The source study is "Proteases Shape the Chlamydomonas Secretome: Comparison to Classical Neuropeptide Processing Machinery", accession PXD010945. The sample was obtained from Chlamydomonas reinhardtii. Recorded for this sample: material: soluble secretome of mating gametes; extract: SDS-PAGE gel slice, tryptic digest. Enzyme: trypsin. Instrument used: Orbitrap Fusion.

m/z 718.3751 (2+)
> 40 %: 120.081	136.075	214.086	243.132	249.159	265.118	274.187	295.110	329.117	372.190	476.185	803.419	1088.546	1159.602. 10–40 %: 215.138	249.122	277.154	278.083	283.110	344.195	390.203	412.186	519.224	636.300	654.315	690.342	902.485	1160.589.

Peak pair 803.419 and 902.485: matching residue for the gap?
The step is 99.066; valine (V) has residue mass 99.068 and matches it.

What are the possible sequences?
YLAGEVLTEADVR (99%)

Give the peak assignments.
136.075	Imm-Y
215.138	int(LT)
249.159	a2
274.187	y2
277.154	b2
372.190	y3-NH3
690.342	y6
803.419	y7
902.485	y8
1088.546	y10
1159.602	y11

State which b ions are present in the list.
b2.

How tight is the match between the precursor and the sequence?
The error is +0.1 ppm, given a calculated m/z of 718.3750.

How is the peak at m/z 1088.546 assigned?
m/z 1088.546 is y10: the last 10 residues (GEVLTEADVR), charge 1+.